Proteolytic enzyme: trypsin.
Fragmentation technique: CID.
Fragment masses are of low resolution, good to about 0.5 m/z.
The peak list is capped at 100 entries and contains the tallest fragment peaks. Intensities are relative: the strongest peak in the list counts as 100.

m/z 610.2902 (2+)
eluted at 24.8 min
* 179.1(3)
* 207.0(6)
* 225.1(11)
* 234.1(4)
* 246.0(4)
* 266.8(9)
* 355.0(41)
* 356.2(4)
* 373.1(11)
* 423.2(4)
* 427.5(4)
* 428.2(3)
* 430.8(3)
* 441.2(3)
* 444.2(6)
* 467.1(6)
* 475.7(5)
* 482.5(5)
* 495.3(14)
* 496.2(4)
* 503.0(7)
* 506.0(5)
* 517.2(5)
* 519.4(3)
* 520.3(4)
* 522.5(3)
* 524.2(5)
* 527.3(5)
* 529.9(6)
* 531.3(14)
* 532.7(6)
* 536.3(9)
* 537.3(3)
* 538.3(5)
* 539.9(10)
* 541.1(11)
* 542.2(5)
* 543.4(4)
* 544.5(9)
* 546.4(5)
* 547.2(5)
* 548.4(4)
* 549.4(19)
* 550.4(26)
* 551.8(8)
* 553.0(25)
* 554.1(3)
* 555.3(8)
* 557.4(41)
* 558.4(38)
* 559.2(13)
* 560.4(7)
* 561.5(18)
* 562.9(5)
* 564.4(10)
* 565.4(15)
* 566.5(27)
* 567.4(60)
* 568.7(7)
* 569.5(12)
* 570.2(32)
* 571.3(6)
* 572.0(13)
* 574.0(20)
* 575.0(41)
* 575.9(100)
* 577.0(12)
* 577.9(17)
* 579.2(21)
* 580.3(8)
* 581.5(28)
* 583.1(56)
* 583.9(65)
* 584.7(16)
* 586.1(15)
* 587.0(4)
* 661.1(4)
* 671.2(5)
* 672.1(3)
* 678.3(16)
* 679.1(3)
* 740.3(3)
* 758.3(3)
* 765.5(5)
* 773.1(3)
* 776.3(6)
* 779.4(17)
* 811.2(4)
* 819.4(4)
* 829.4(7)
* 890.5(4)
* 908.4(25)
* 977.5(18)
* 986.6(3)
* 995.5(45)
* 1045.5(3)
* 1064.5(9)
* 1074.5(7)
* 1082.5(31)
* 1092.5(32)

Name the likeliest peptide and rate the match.
HSSETFSAPTR
Match confidence: secure, 99%

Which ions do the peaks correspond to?
207.0 b2-H2O
225.1 b2
373.1 y3
423.2 b4-H2O
441.2 b4
524.2 b5-H2O
531.3 y5
671.2 b6-H2O
678.3 y6
758.3 b7-H2O
776.3 b7
779.4 y7
829.4 b8-H2O
908.4 y8
995.5 y9
1045.5 b10
1064.5 y10-H2O
1082.5 y10

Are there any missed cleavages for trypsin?
None present.

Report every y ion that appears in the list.
y3, y5, y6, y7, y8, y9 and y10.

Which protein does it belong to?
Insulin receptor substrate 1 (Irs1, P35569, Mus musculus), residues 1095 to 1105; the same sequence is also encoded elsewhere (other genes: 1).